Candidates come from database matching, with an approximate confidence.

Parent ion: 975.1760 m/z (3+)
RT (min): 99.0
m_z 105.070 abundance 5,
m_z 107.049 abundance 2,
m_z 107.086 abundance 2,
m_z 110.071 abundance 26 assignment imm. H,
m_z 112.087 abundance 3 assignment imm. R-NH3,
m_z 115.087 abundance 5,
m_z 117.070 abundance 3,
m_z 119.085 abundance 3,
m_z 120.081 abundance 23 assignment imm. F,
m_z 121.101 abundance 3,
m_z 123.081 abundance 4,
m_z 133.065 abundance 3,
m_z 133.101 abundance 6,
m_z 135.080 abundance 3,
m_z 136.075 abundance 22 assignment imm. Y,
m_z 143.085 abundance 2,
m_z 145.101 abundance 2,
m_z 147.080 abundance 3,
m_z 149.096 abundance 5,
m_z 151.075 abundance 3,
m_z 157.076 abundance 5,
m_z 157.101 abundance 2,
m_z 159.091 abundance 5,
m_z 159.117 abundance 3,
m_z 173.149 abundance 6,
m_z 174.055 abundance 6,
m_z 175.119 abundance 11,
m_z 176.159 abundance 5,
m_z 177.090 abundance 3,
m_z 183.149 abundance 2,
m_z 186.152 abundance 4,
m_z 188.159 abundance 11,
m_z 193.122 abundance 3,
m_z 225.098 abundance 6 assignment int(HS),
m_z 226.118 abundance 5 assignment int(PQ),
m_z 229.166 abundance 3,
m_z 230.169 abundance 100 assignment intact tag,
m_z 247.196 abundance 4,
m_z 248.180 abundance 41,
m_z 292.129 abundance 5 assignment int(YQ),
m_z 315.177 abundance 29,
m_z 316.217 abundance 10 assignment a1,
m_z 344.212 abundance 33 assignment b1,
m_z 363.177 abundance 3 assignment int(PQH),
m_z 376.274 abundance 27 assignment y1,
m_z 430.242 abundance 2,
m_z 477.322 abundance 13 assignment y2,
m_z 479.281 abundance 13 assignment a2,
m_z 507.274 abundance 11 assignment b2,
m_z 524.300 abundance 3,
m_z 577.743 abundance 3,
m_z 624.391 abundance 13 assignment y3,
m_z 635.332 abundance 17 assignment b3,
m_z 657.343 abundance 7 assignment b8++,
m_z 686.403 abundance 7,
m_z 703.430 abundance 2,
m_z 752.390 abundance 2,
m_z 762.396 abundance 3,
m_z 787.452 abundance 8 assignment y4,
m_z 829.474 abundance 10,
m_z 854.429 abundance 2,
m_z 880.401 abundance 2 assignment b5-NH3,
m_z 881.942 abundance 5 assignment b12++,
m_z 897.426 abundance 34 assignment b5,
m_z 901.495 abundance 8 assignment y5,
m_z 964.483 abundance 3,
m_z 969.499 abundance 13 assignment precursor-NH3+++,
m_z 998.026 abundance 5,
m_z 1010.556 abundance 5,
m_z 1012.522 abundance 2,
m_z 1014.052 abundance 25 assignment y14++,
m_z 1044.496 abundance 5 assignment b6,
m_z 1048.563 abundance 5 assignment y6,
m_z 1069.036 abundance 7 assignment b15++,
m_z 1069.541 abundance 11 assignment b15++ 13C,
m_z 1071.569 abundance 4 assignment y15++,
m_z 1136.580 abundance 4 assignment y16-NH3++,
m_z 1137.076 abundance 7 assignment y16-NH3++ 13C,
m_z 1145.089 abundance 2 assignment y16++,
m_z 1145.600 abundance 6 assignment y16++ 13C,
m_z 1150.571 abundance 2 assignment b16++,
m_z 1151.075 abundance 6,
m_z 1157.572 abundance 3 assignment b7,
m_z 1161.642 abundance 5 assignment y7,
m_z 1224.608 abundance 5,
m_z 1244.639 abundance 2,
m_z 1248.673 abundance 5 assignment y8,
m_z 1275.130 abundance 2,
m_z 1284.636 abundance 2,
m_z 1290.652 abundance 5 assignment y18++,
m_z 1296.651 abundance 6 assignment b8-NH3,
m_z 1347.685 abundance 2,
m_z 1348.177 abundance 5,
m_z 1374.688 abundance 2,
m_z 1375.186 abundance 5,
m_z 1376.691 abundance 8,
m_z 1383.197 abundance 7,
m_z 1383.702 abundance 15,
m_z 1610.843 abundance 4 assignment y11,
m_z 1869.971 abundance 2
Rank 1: [TMT6plex]-NYQFDFLRPQHSLFNYFTK[TMT6plex] (confidence 0.99)
Mods: a TMT 6/10/11-plex tag on the N-terminus and a TMT 6/10/11-plex tag on K19; Calculated mass: 2922.5223 Da; Mass error: -5.5 ppm; Observed mass: 2922.506 Da

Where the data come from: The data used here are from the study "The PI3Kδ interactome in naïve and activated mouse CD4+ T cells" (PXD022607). The sample material stems from Mus musculus. Conditions of this sample: material: CD4+ T cell blasts; extract: streptavidin affinity purification; mixed: p110δ-AviTag vs control pull-down, unstimulated vs TCR-stimulated. Digestion enzyme: trypsin. MS2 spectra: HCD, acquired on Q Exactive Plus.